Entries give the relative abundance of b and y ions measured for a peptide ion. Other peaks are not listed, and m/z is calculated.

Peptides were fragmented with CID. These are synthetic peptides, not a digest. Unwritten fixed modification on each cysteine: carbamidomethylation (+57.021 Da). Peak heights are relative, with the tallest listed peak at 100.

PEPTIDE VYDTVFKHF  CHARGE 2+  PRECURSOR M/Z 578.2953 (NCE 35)
166.086=3 (y1) / 263.139=28 (b2) / 303.145=47 (y2) /
339.192=3 (y5^2) / 378.166=34 (b3) / 389.716=9 (y6^2) /
431.240=28 (y3) / 447.229=55 (y7^2) / 479.214=19 (b4) /
495.756=100 (b8^2) / 528.761=61 (y8^2) / 677.377=24 (y5) /
725.350=7 (b6) / 778.425=33 (y6) / 853.445=5 (b7) /
893.452=91 (y7) / 990.504=13 (b8) / 1056.515=10 (y8)

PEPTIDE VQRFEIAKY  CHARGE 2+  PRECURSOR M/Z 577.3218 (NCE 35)
182.081=2 (y1) / 228.134=1 (b2) / 266.156=1 (b4^2) /
310.176=12 (y2) / 312.174=1 (y5^2) / 330.677=1 (b5^2) /
381.213=6 (y3) / 384.235=3 (b3) / 387.219=1 (b6^2) /
422.737=2 (b7^2) / 463.758=1 (y7^2) / 486.785=11 (b8^2) /
494.297=6 (y4) / 527.788=2 (y8^2) / 531.304=4 (b4) /
623.340=1 (y5) / 660.346=18 (b5) / 770.408=1 (y6) /
773.430=34 (b6) / 844.468=100 (b7) / 926.509=2 (y7) /
972.562=7 (b8) / 1054.568=1 (y8)

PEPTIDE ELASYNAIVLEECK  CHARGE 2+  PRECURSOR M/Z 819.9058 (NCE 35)
243.134=2 (b2) / 307.143=9 (y2) / 314.171=3 (b3) /
401.203=3 (b4) / 436.186=18 (y3) / 538.276=1 (y9^2) /
564.266=5 (b5) / 565.229=58 (y4) / 619.808=1 (y10^2) /
663.324=3 (y11^2) / 678.309=89 (b6) / 678.313=89 (y5) /
698.842=14 (y12^2) / 749.346=7 (b7) / 755.385=1 (y13^2) /
777.381=100 (y6) / 862.430=9 (b8) / 890.465=49 (y7) /
961.499=51 (b9) / 961.502=51 (y8) / 1074.583=15 (b10) /
1075.545=64 (y9) / 1203.626=11 (b11) / 1238.609=24 (y10) /
1325.641=28 (y11) / 1332.668=4 (b12) / 1396.678=18 (y12) /
1492.699=2 (b13) / 1509.762=1 (y13)

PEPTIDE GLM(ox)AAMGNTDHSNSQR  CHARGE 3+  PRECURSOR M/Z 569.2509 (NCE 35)
171.113=1 (b2) / 175.119=1 (y1) / 252.630=1 (y4^2) /
296.146=1 (y5^2) / 318.148=13 (b3) / 364.675=2 (y6^2) /
389.185=7 (b4) / 390.210=2 (y3) / 422.189=2 (y7^2) /
460.222=17 (b5) / 472.713=2 (y8^2) / 504.252=2 (y4) /
529.734=4 (y9^2) / 558.234=40 (b11^2) / 558.245=40 (y10^2) /
591.263=14 (b6) / 591.284=14 (y5) / 623.765=68 (y11^2) /
648.284=1 (b7) / 658.772=1 (b13^2) / 659.284=47 (y12^2) /
694.802=100 (y13^2) / 702.288=1 (b14^2) / 728.343=1 (y6) /
762.327=1 (b8) / 766.317=1 (b15^2) / 768.320=57 (y14^2) /
824.862=1 (y15^2) / 843.370=1 (y7) / 863.375=1 (b9) /
944.418=1 (y8) / 978.402=1 (b10) / 1058.461=1 (y9)

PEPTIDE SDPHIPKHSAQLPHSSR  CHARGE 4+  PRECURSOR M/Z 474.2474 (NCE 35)
175.095=4 (y3^2) / 175.119=4 (y1) / 195.103=1 (y5^3) /
203.066=6 (b2) / 219.093=1 (b4^2) / 243.625=1 (y4^2) /
259.141=1 (b7^3) / 262.151=1 (y2) / 292.151=4 (y5^2) /
299.163=1 (y8^3) / 300.119=1 (b3) / 304.828=1 (b8^3) /
324.161=1 (b6^2) / 328.174=1 (y9^3) / 349.183=6 (y3) /
373.860=74 (y10^3) / 388.208=4 (b7^2) / 400.204=2 (b11^3) /
412.722=1 (y7^2) / 437.178=5 (b4) / 437.898=3 (b12^3) /
448.241=8 (y8^2) / 448.909=21 (y12^3) / 456.738=6 (b8^2) /
486.604=21 (y13^3) / 491.757=13 (y9^2) / 500.254=1 (b9^2) /
515.936=3 (b14^3) / 532.290=14 (y14^3) / 535.773=1 (b10^2) /
550.262=9 (b5) / 560.286=12 (y10^2) / 564.641=100 (y15^3) /
583.295=10 (y5) / 599.802=1 (b11^2) / 602.983=1 (y16^3) /
624.334=1 (y11^2) / 647.315=1 (b6) / 656.344=2 (b12^2) /
672.860=10 (y12^2) / 696.379=2 (y6) / 704.870=1 (b13^2) /
729.402=4 (y13^2) / 773.400=1 (b14^2) / 775.410=4 (b7) /
797.932=1 (y14^2) / 824.437=1 (y7) / 860.432=1 (b16^2) /
895.474=1 (y8) / 982.506=1 (y9) / 1119.565=1 (y10)

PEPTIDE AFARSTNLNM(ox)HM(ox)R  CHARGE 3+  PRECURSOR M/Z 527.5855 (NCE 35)
175.119=23 (y1) / 219.113=19 (b2) / 230.110=16 (y3^2) /
267.145=6 (b5^2) / 290.150=7 (b3) / 303.628=24 (y4^2) /
322.154=39 (y2) / 360.649=35 (y5^2) / 417.191=59 (y6^2) /
431.233=43 (b8^2) / 446.251=25 (b4) / 459.213=82 (y3) /
474.213=61 (y7^2) / 488.254=67 (b9^2) / 533.283=4 (b5) /
561.772=40 (b10^2) / 568.253=10 (y9^2) / 606.249=61 (y4) /
634.331=20 (b6) / 646.303=17 (y10^2) / 681.822=91 (y11^2) /
703.819=29 (b12^2) / 720.292=67 (y5) / 748.374=100 (b7) /
755.356=11 (y12^2) / 833.376=12 (y6) / 861.458=46 (b8) /
947.419=2 (y7) / 975.501=25 (b9) / 1122.536=6 (b10) /
1135.498=1 (y9)

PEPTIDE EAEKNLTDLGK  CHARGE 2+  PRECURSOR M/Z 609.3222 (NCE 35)
201.087=3 (b2) / 204.134=20 (y2) / 267.150=1 (y5^2) /
317.218=100 (y3) / 330.130=5 (b3) / 393.703=1 (b7^2) /
432.245=15 (y4) / 444.761=23 (y8^2) / 451.217=1 (b8^2) /
458.225=3 (b4) / 509.282=17 (y9^2) / 533.293=25 (y5) /
536.269=7 (b10^2) / 544.801=48 (y10^2) / 572.267=8 (b5) /
646.377=24 (y6) / 685.352=9 (b6) / 760.420=63 (y7) /
786.399=8 (b7) / 888.515=24 (y8) / 901.426=60 (b8) /
1014.510=11 (b9) / 1017.557=9 (y9) / 1071.532=12 (b10) /
1088.595=1 (y10)

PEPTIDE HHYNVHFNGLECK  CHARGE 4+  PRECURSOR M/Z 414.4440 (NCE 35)
146.734=2 (b3^3) / 147.113=2 (y1) / 154.075=1 (y2^2) /
218.597=1 (y3^2) / 219.598=1 (b3^2) / 263.458=1 (b6^3) /
275.125=7 (b2) / 275.139=7 (y4^2) / 276.619=2 (b4^2) /
303.649=1 (y5^2) / 307.143=11 (y2) / 312.481=3 (b7^3) /
326.154=2 (b5^2) / 335.492=1 (y8^3) / 350.495=14 (b8^3) /
360.671=1 (y6^2) / 368.515=1 (y9^3) / 369.502=17 (b9^3) /
394.683=9 (b6^2) / 407.197=3 (b10^3) / 434.205=2 (y7^2) /
436.186=31 (y3) / 438.188=2 (b3) / 450.211=1 (b11^3) /
460.884=4 (y11^3) / 468.217=3 (b7^2) / 506.570=1 (y12^3) /
525.239=5 (b8^2) / 549.270=4 (y4) / 552.231=4 (b4) /
552.269=4 (y9^2) / 553.749=100 (b9^2) / 606.292=4 (y5) /
609.290=2 (y10^2) / 610.291=8 (b10^2) / 651.300=1 (b5) /
674.813=6 (b11^2) / 690.822=1 (y11^2) / 720.334=1 (y6) /
788.359=1 (b6) / 867.403=1 (y7) / 1004.462=1 (y8)

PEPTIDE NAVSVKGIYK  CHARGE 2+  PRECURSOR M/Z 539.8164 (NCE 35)
186.087=11 (b2) / 285.156=32 (b3) / 300.179=1 (b6^2) /
310.176=9 (y2) / 354.226=11 (y6^2) / 372.188=5 (b4) /
385.232=1 (b8^2) / 397.742=6 (y7^2) / 423.260=2 (y3) /
447.276=89 (y8^2) / 466.764=1 (b9^2) / 471.256=1 (b5) /
480.282=23 (y4) / 482.795=18 (y9^2) / 599.351=1 (b6) /
608.377=14 (y5) / 656.373=3 (b7) / 707.445=16 (y6) /
769.457=9 (b8) / 794.477=100 (y7) / 893.545=32 (y8) /
932.520=14 (b9) / 964.583=1 (y9)

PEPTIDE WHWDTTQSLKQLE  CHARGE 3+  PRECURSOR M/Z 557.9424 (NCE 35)
259.153=1 (y4^2) / 261.145=4 (y2) / 313.130=1 (b4^2) /
315.695=1 (y5^2) / 324.146=2 (b2) / 359.211=4 (y6^2) /
363.653=1 (b5^2) / 389.203=1 (y3) / 414.177=13 (b6^2) /
423.240=11 (y7^2) / 473.764=2 (y8^2) / 478.206=12 (b7^2) /
510.225=1 (b3) / 517.298=13 (y4) / 521.722=5 (b8^2) /
524.288=1 (y9^2) / 578.265=8 (b9^2) / 581.801=1 (y10^2) /
625.252=1 (b4) / 630.382=8 (y5) / 642.312=4 (b10^2) /
674.841=3 (y11^2) / 706.341=50 (b11^2) / 717.414=20 (y6) /
726.299=3 (b5) / 743.370=1 (y12^2) / 762.883=100 (b12^2) /
827.347=8 (b6) / 845.473=4 (y7) / 946.520=1 (y8) /
955.406=2 (b7) / 1042.438=1 (b8) / 1155.522=1 (b9) /
1283.617=1 (b10)

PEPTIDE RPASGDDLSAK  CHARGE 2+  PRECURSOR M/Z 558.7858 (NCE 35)
218.150=59 (y2) / 235.130=14 (b5^2) / 254.161=10 (b2) /
267.150=2 (y5^2) / 305.182=1 (y3) / 325.198=81 (b3) /
350.156=3 (b7^2) / 353.174=17 (y7^2) / 412.230=100 (b4) /
418.266=5 (y4) / 432.209=3 (y9^2) / 450.215=26 (b9^2) /
469.252=35 (b5) / 485.733=19 (b10^2) / 533.293=9 (y5) /
584.279=3 (b6) / 648.320=3 (y6) / 699.306=19 (b7) /
705.341=3 (y7) / 792.373=7 (y8) / 812.390=3 (b8) /
863.411=3 (y9) / 899.422=27 (b9) / 960.463=1 (y10) /
970.459=33 (b10)